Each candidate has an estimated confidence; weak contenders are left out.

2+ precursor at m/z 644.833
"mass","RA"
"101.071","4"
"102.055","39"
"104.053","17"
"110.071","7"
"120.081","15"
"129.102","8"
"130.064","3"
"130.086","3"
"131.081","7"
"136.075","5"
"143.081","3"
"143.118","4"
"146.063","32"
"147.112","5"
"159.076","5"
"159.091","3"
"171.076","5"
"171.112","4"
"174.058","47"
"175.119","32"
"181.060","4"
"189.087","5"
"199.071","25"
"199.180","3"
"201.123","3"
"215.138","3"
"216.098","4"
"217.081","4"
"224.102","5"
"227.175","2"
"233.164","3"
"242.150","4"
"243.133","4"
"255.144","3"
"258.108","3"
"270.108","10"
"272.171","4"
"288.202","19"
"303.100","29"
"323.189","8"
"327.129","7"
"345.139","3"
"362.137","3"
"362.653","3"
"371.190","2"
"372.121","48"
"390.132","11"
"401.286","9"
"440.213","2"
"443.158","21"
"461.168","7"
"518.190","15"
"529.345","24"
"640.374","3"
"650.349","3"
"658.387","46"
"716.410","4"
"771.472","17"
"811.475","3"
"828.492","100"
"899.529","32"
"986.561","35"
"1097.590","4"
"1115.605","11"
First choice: (+42.01)-MESAGLEQLLR - firm
Chemical formula: C54H93N15O19S
Calculated monoisotopic mass: 1287.6493 Da
Explained intensity: 85%
Bond coverage: 10 of 10
Measured neutral mass: 1287.651 Da
Residues the ladder does not order: none
What each peak is: immonium Q = 101.071; immonium E = 102.055; immonium M = 104.053; internal SA-28 = 131.081; internal GL-28 = 143.118; a1 = 146.063; internal SA = 159.076; internal GL = 171.112; b1 = 174.058; y1 = 175.119; internal ES-28 = 189.087; internal ES-18 = 199.071; internal LL-28 = 199.180; internal LE-28 = 215.138; internal SAG = 216.098; internal ES = 217.081; internal LL = 227.175; internal QL = 242.150; internal LE = 243.133; internal EQ = 258.108; y2 = 288.202; b2 = 303.100; internal ESAG = 345.139; a3 = 362.137; internal LEQ = 371.190; b3-18 = 372.121; b3 = 390.132; y3 = 401.286; b4-18 = 443.158; b4 = 461.168; b5 = 518.190; y4 = 529.345; y5-18 = 640.374; y5 = 658.387; y6 = 771.472; y7 = 828.492; y8 = 899.529; y9 = 986.561; y10-18 = 1097.590; y10 = 1115.605

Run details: The study covers Homo sapiens and Mus musculus. The proteins had been digested by trypsin. Run on Q Exactive.